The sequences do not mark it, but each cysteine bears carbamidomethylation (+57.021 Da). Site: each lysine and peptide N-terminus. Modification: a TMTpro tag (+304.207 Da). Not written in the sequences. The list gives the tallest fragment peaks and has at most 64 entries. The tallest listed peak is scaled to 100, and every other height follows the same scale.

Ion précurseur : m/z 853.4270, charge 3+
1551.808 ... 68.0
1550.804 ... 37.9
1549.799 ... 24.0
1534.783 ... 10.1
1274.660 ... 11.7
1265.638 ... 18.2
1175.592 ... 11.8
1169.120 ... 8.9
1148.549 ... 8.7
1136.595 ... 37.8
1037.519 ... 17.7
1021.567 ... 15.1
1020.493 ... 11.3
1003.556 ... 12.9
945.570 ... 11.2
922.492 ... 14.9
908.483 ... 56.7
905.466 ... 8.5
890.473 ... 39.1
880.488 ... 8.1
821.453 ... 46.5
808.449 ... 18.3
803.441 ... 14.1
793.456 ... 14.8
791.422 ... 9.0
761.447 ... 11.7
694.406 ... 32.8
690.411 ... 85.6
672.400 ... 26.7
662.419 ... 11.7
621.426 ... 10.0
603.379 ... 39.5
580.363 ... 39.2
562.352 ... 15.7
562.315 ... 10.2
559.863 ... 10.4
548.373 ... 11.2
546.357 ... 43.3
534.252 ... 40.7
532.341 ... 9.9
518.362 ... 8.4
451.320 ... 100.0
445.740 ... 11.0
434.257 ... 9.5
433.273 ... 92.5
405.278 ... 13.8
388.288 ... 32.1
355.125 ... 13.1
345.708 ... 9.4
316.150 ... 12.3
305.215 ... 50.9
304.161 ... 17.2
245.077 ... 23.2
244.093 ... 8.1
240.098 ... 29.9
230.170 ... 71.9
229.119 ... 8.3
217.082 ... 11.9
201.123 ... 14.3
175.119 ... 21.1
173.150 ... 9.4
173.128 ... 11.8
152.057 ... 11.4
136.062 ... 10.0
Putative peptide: QLGSMSLDEQQDNNNEK, 0.99
Chemical formula: C92[13C]14H174N26[15N]4O40S | Precursor mass error: +0.6 ppm | Backbone bonds with an ion: 15 of 16
What each peak is:
451.32: y1
580.36: y2
694.41: y3
808.45: y4
922.49: y5
1037.52: y6
433.27: b1
546.36: b2
603.38: b3
690.41: b4
821.45: b5
908.48: b6
1021.57: b7
1136.60: b8
1265.64: b9
562.35: y2-H2O
791.42: y4-NH3
905.47: y5-NH3
1020.49: y6-NH3
1148.55: y7-NH3
672.40: b4-H2O
803.44: b5-H2O
890.47: b6-H2O
1003.56: b7-H2O
405.28: a1
518.36: a2
662.42: a4
793.46: a5
880.49: a6
173.13: internal-SL-CO
201.12: internal-SL
217.08: internal-DE-CO
229.12: internal-LD
244.09: internal-QD
245.08: internal-DE
316.15: internal-SLD
305.22: whole tag

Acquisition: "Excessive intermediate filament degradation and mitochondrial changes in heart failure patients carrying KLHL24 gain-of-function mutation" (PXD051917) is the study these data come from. Material from Homo sapiens was analysed. Proteolysis: trypsin. Acquired on Orbitrap Exploris 480 with HCD.